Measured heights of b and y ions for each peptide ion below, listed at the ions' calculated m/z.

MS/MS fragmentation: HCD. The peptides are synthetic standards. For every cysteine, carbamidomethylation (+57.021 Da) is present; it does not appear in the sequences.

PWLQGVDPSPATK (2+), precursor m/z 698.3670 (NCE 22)
{1298.674, 4%} (y12)
{1249.621, 4%} (b12)
{1112.595, 43%} (y11)
{999.511, 28%} (y10)
{980.484, 8%} (b9)
{871.452, 46%} (y9)
{814.430, 7%} (y8)
{796.399, 77%} (b7)
{715.362, 36%} (y7)
{681.372, 29%} (b6)
{649.841, 12%} (y12(2+))
{600.335, 100%} (y6)
{582.303, 7%} (b5)
{556.801, 4%} (y11(2+))
{525.282, 35%} (b4)
{500.259, 2%} (y10(2+))
{416.250, 16%} (y4)
{397.223, 40%} (b3)
{284.139, 72%} (b2)
{248.160, 5%} (y2)
{147.113, 9%} (y1)

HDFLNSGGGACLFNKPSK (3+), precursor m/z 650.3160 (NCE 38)
{1116.453, 9%} (b11)
{993.519, 18%} (y8)
{956.422, 24%} (b10)
{906.441, 6%} (y17(2+))
{885.385, 43%} (b9)
{833.488, 24%} (y7)
{828.363, 13%} (b8)
{771.342, 12%} (b7)
{720.404, 53%} (y6)
{714.321, 11%} (b6)
{627.289, 34%} (b5)
{618.314, 6%} (y12(2+))
{589.803, 5%} (y11(2+))
{573.336, 25%} (y5)
{513.246, 41%} (b4)
{497.263, 13%} (y8(2+))
{459.293, 28%} (y4)
{443.196, 8%} (b9(2+))
{414.685, 19%} (b8(2+))
{400.162, 48%} (b3)
{357.664, 7%} (b6(2+))
{331.198, 100%} (y3)
{314.148, 5%} (b5(2+))
{257.126, 5%} (b4(2+))
{253.093, 61%} (b2)
{234.145, 21%} (y2)
{147.113, 45%} (y1)
{127.050, 4%} (b2(2+))

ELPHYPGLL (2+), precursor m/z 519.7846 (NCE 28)
{907.467, 53%} (b8)
{796.435, 71%} (y7)
{794.383, 54%} (b7)
{737.362, 2%} (b6)
{699.382, 2%} (y6)
{640.309, 34%} (b5)
{562.324, 13%} (y5)
{477.246, 7%} (b4)
{454.237, 4%} (b8(2+))
{399.260, 14%} (y4)
{398.721, 4%} (y7(2+))
{397.695, 3%} (b7(2+))
{302.207, 1%} (y3)
{245.186, 19%} (y2)
{243.134, 18%} (b2)
{132.102, 100%} (y1)

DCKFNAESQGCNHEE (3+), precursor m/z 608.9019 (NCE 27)
{1089.390, 4%} (y9)
{1080.442, 2%} (b9)
{960.348, 46%} (y8)
{952.383, 5%} (b8)
{873.316, 13%} (y7)
{865.351, 17%} (b7)
{775.320, 9%} (y13(2+))
{745.257, 100%} (y6)
{736.308, 28%} (b6)
{688.236, 13%} (y5)
{665.271, 13%} (b5)
{580.717, 1%} (y10(2+))
{569.235, 3%} (b10(2+))
{551.228, 7%} (b4)
{545.199, 2%} (y9(2+))
{540.724, 3%} (b9(2+))
{528.205, 14%} (y4)
{480.677, 17%} (y8(2+))
{476.695, 13%} (b8(2+))
{437.161, 10%} (y7(2+))
{433.179, 27%} (b7(2+))
{414.162, 9%} (y3)
{404.160, 4%} (b3)
{373.132, 8%} (y6(2+))
{368.658, 10%} (b6(2+))
{344.621, 3%} (y5(2+))
{277.103, 2%} (y2)
{276.065, 16%} (b2)
{148.060, 9%} (y1)

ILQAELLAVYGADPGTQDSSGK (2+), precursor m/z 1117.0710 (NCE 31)
{1678.828, 1%} (y17)
{1565.744, 5%} (y16)
{1452.660, 13%} (y15)
{1381.623, 11%} (y14)
{1282.555, 28%} (y13)
{1119.491, 27%} (y12)
{1114.651, 2%} (b10)
{1062.470, 6%} (y11)
{991.433, 11%} (y10)
{951.587, 7%} (b9)
{876.406, 100%} (y9)
{852.519, 23%} (b8)
{781.482, 17%} (b7)
{779.353, 3%} (y8)
{722.332, 3%} (y7)
{668.398, 26%} (b6)
{621.284, 4%} (y6)
{555.314, 19%} (b5)
{493.225, 6%} (y5)
{426.271, 7%} (b4)
{378.198, 4%} (y4)
{355.234, 6%} (b3)
{291.166, 3%} (y3)
{227.175, 1%} (b2)
{204.134, 2%} (y2)
{147.113, 1%} (y1)

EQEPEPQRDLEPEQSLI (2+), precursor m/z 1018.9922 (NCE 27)
{1650.833, 5%} (y14)
{1577.708, 5%} (b13)
{1424.738, 7%} (y12)
{1351.612, 100%} (b11)
{1222.570, 13%} (b10)
{994.459, 4%} (b8)
{953.445, 15%} (b16(2+))
{896.903, 24%} (b15(2+))
{890.442, 4%} (y15(2+))
{853.387, 9%} (b14(2+))
{838.358, 1%} (b7)
{825.920, 16%} (y14(2+))
{815.415, 6%} (y7)
{789.358, 4%} (b13(2+))
{712.873, 4%} (y12(2+))
{686.372, 90%} (y6)
{676.310, 4%} (b11(2+))
{613.246, 5%} (b5)
{484.204, 2%} (b4)
{460.277, 8%} (y4)
{387.151, 11%} (b3)
{332.218, 1%} (y3)
{258.108, 9%} (b2)
{245.186, 6%} (y2)

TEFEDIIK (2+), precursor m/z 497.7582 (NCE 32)
{893.461, 12%} (y7)
{764.419, 100%} (y6)
{735.320, 1%} (b6)
{622.235, 2%} (b5)
{617.350, 22%} (y5)
{507.209, 1%} (b4)
{488.308, 21%} (y4)
{382.713, 3%} (y6(2+))
{378.166, 2%} (b3)
{373.281, 12%} (y3)
{260.197, 28%} (y2)
{231.098, 59%} (b2)
{147.113, 18%} (y1)

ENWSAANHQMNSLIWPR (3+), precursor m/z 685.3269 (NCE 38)
{1144.593, 41%} (y9)
{1016.535, 65%} (y8)
{885.494, 38%} (y7)
{771.451, 41%} (y6)
{684.419, 21%} (y5)
{641.330, 7%} (y10(2+))
{571.335, 36%} (y4)
{458.251, 49%} (y3)
{272.172, 68%} (y2)
{244.093, 33%} (b2)
{175.119, 100%} (y1)

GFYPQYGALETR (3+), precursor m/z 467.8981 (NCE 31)
{1034.526, 5%} (y9)
{937.474, 29%} (y8)
{884.394, 8%} (b8)
{813.357, 13%} (b7)
{809.415, 87%} (y7)
{756.335, 4%} (b6)
{646.352, 87%} (y6)
{599.299, 8%} (y10(2+))
{593.272, 19%} (b5)
{589.330, 49%} (y5)
{518.293, 100%} (y4)
{517.767, 33%} (y9(2+))
{405.211, 98%} (y7(2+))
{405.209, 98%} (y3)
{368.160, 19%} (b3)
{276.167, 11%} (y2)
{259.650, 7%} (y4(2+))
{205.097, 36%} (b2)
{175.119, 44%} (y1)

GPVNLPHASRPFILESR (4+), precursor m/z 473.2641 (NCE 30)
{818.950, 5%} (y14(2+))
{761.928, 7%} (y13(2+))
{705.386, 100%} (y12(2+))
{656.860, 15%} (y11(2+))
{611.676, 7%} (y16(3+))
{588.330, 35%} (y10(2+))
{579.325, 92%} (y15(3+))
{552.812, 11%} (y9(2+))
{546.302, 42%} (y14(3+))
{508.288, 15%} (y13(3+))
{504.278, 8%} (y4)
{470.593, 78%} (y12(3+))
{438.242, 23%} (y11(3+))
{437.233, 5%} (b9(2+))
{431.245, 4%} (y7(2+))
{391.194, 5%} (y3)
{262.151, 15%} (y2)
{254.150, 6%} (b3)
{175.119, 8%} (y1)
{155.081, 46%} (b2)

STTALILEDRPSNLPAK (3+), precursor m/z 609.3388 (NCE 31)
{1239.669, 9%} (y11)
{997.543, 6%} (y9)
{819.465, 95%} (y15(2+))
{768.941, 68%} (y14(2+))
{733.422, 89%} (y13(2+))
{726.414, 9%} (y7)
{676.880, 100%} (y12(2+))
{620.338, 85%} (y11(2+))
{587.340, 7%} (b6)
{563.796, 18%} (y10(2+))
{499.275, 16%} (y9(2+))
{474.256, 10%} (b5)
{441.761, 6%} (y8(2+))
{428.287, 4%} (y4)
{361.172, 13%} (b4)
{315.203, 54%} (y3)
{290.135, 4%} (b3)
{218.150, 6%} (y2)
{189.087, 77%} (b2)
{147.113, 37%} (y1)

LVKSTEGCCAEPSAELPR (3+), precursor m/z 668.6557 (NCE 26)
{1235.539, 14%} (b11)
{1106.497, 5%} (b10)
{969.500, 5%} (y9)
{898.463, 12%} (y8)
{896.404, 7%} (y16(2+))
{875.429, 7%} (b8)
{769.420, 100%} (y7)
{672.367, 11%} (y6)
{618.273, 17%} (b11(2+))
{585.336, 10%} (y5)
{553.752, 5%} (b10(2+))
{518.234, 5%} (b9(2+))
{514.298, 4%} (y4)
{438.218, 2%} (b8(2+))
{385.214, 57%} (y7(2+))
{272.172, 8%} (y2)
{213.160, 8%} (b2)
{175.119, 3%} (y1)

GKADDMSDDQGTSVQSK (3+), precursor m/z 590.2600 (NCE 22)
{1120.421, 5%} (b11)
{1063.400, 8%} (b10)
{949.458, 3%} (y9)
{935.341, 23%} (b9)
{834.432, 7%} (y8)
{820.314, 20%} (b8)
{811.834, 2%} (b16(2+))
{792.328, 3%} (y15(2+))
{768.318, 6%} (b15(2+))
{756.810, 1%} (y14(2+))
{706.373, 100%} (y7)
{705.287, 12%} (b7)
{704.288, 3%} (b14(2+))
{654.754, 2%} (b13(2+))
{649.352, 28%} (y6)
{641.783, 1%} (y12(2+))
{618.255, 20%} (b6)
{611.238, 12%} (b12(2+))
{576.262, 5%} (y11(2+))
{560.714, 14%} (b11(2+))
{548.304, 51%} (y5)
{532.203, 35%} (b10(2+))
{487.215, 7%} (b5)
{475.233, 6%} (y9(2+))
{468.174, 25%} (b9(2+))
{461.272, 16%} (y4)
{417.719, 13%} (y8(2+))
{410.661, 6%} (b8(2+))
{372.188, 7%} (b4)
{362.203, 12%} (y3)
{353.690, 3%} (y7(2+))
{353.147, 2%} (b7(2+))
{325.179, 9%} (y6(2+))
{274.656, 2%} (y5(2+))
{257.161, 2%} (b3)
{234.145, 16%} (y2)
{186.124, 9%} (b2)
{147.113, 4%} (y1)